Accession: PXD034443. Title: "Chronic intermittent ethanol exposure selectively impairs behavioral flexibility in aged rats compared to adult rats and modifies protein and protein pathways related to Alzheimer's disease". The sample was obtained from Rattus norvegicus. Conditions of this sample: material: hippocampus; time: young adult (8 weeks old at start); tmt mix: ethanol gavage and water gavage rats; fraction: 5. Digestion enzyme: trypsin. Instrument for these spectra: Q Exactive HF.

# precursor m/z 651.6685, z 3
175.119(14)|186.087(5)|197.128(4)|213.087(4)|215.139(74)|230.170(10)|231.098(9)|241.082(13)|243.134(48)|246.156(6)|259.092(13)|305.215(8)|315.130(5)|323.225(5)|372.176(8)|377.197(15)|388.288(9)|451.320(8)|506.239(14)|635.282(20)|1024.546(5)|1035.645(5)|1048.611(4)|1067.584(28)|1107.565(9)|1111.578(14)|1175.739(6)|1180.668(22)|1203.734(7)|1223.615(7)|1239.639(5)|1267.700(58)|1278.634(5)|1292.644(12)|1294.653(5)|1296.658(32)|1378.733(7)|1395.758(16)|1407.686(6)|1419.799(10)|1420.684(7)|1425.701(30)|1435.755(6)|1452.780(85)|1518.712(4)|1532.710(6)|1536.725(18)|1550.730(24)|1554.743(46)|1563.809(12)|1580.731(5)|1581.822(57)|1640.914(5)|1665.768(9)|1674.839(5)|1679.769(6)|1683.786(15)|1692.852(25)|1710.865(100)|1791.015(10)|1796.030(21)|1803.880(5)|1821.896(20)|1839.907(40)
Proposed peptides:
1. LEEEGQSLK[+304.2071]EEMAR, probability 99%
Chemical formula: C75[13C]7H138N20[15N]2O30S
Calculated mass: 1951.9845 Da
Mass error: -0.4 ppm
Species: Rattus norvegicus
Ions assigned:
175.119(14) y1|186.087(5) int. GQ|197.128(4) ?|213.087(4) ?|215.139(74) a2|230.170(10) ?|231.098(9) int. EE-28|241.082(13) int. EE-18|243.134(48) b2|246.156(6) y2|259.092(13) int. EE|305.215(8) tag ion|315.130(5) int. EGQ|323.225(5) ?|372.176(8) b3|377.197(15) y3|388.288(9) ?|451.320(8) ?|506.239(14) y4|635.282(20) y5|1024.546(5) ?|1035.645(5) ?|1048.611(4) ?|1067.584(28) y6|1107.565(9) ?|1111.578(14) ?|1175.739(6) ?|1180.668(22) y7|1203.734(7) ?|1223.615(7) ?|1239.639(5) ?|1267.700(58) y8|1278.634(5) ?|1292.644(12) ?|1294.653(5) ?|1296.658(32) ?|1378.733(7) y9-17|1395.758(16) y9|1407.686(6) ?|1419.799(10) ?|1420.684(7) ?|1425.701(30) ?|1435.755(6) y10-17|1452.780(85) y10|1518.712(4) ?|1532.710(6) ?|1536.725(18) ?|1550.730(24) ?|1554.743(46) ?|1563.809(12) y11-18|1580.731(5) ?|1581.822(57) y11|1640.914(5) ?|1665.768(9) ?|1674.839(5) ?|1679.769(6) ?|1683.786(15) ?|1692.852(25) y12-18|1710.865(100) y12|1791.015(10) ?|1796.030(21) ?|1803.880(5) ?|1821.896(20) y13-18|1839.907(40) y13